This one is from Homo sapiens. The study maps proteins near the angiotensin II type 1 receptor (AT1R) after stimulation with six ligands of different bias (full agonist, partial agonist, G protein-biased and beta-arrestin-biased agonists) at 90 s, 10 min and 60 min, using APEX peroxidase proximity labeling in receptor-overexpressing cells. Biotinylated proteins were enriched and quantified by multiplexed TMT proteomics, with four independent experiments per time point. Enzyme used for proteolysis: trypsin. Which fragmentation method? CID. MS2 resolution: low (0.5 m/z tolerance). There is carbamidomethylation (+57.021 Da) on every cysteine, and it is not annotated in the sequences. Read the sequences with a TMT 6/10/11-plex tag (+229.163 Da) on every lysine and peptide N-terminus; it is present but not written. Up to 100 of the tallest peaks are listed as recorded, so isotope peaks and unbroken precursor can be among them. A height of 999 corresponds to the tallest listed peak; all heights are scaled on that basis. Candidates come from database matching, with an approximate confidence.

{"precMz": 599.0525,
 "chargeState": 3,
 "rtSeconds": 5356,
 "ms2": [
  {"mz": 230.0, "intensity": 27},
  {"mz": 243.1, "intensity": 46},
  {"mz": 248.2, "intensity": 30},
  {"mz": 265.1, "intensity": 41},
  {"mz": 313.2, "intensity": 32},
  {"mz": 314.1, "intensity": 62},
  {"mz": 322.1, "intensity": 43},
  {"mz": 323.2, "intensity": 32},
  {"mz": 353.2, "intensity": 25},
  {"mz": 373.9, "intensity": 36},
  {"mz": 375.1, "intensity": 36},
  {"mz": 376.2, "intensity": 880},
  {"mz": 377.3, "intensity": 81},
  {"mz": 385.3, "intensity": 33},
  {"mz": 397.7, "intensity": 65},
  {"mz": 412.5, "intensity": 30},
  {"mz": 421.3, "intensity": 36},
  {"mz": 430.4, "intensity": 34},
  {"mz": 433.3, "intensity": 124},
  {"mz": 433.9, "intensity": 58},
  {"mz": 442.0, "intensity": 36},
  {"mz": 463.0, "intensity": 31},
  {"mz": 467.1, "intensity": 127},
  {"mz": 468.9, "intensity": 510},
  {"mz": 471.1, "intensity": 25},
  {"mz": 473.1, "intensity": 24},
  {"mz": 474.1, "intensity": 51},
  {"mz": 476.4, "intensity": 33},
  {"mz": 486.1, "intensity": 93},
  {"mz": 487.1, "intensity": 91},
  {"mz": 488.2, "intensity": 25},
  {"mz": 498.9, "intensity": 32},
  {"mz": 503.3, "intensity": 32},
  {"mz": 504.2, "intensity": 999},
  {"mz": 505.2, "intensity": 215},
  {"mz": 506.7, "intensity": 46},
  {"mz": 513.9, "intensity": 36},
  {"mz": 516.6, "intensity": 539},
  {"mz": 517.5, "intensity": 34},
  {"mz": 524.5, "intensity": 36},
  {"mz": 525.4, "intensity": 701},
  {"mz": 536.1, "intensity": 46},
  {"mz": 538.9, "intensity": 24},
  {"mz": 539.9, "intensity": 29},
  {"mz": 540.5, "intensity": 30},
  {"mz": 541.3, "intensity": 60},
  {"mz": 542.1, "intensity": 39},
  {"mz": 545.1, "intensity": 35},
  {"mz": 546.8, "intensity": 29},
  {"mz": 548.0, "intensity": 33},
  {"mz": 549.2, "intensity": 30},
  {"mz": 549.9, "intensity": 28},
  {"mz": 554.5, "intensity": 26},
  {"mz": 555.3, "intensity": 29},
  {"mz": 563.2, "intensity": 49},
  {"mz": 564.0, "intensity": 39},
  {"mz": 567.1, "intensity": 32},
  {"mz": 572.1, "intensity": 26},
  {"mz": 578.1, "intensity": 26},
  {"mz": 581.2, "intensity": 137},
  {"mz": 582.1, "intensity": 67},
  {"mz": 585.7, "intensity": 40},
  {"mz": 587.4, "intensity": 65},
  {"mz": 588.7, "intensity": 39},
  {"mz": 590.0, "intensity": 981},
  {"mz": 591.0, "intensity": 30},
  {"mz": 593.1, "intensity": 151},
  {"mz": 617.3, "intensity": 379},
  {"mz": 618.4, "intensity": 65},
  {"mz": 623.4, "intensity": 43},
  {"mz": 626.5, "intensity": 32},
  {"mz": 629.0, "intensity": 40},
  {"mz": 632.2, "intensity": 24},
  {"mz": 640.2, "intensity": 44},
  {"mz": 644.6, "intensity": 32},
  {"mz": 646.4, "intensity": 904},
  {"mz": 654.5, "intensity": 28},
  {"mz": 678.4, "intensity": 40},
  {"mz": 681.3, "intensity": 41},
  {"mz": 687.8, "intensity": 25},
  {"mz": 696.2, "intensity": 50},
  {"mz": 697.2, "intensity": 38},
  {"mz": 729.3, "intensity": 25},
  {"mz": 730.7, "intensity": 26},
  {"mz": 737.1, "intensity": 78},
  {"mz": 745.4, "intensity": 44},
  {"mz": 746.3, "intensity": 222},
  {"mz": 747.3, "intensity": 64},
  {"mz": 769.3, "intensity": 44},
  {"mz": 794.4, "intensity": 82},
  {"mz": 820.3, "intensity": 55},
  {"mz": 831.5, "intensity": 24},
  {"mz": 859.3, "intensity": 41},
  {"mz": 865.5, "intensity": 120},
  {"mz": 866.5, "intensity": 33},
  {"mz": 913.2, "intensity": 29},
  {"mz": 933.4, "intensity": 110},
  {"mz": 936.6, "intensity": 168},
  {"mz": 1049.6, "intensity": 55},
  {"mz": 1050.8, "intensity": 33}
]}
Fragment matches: 376.2 -> y(1) | 377.3 -> y(1) iso1 | 433.3 -> b(6) 2+ | 468.9 -> b(7) 2+ | 504.2 -> y(2) | 505.2 -> y(2) iso1 | 516.6 -> b(8)-H2O 2+ | 525.4 -> b(8) 2+ | 590.0 -> b(9) 2+ | 593.1 -> p-H2O 3+ | 617.3 -> y(3) | 618.4 -> y(3) iso1 | 646.4 -> b(10) 2+ | 681.3 -> b(4) | 746.3 -> y(4) | 747.3 -> y(4) iso1 | 794.4 -> b(5) | 865.5 -> b(6) | 866.5 -> b(6) iso1 | 936.6 -> b(7) | 1049.6 -> b(8)
Rank 1: QLPLLAAIEIQK
P(correct): 0.99
Other possibilities: none in contention
PTMs: only the fixed ones | Theoretical neutral mass: 1794.1385 Da | Precursor error: -1.5 ppm | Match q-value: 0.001 | Organism: Homo sapiens | Neutral mass: 1794.136 Da | Cleavage: one end was not made by the enzyme